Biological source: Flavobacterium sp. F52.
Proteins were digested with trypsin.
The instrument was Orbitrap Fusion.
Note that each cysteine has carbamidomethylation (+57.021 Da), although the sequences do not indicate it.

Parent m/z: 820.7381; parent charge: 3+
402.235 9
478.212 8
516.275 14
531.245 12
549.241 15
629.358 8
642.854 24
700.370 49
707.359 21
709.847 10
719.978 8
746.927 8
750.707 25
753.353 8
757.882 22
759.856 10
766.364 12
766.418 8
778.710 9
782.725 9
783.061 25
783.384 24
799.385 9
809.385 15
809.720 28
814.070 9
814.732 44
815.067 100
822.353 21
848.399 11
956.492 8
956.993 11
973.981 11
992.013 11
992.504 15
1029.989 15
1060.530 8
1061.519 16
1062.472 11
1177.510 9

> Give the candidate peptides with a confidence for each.
NPEHAHLFN[Deamidated]DKINYHINPTGK (confidence 98%)

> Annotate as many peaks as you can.
y4 402.235
b4 478.212
y5 516.275
b9++ 531.245
b5 549.241
y6 629.358
y11++ 642.854
y12++ 700.370
y18+++ 707.359
y13++ 757.882
b13++ 766.364
y7 766.418
y20+++ 782.725
y20+++ isotope 783.061
b7 799.385
precursor-H2O+++ 814.732
precursor-NH3+++ 815.067
y16++ 956.492
y16++ isotope 956.993
y17++ 992.013
b17++ 1029.989
y18++ 1060.530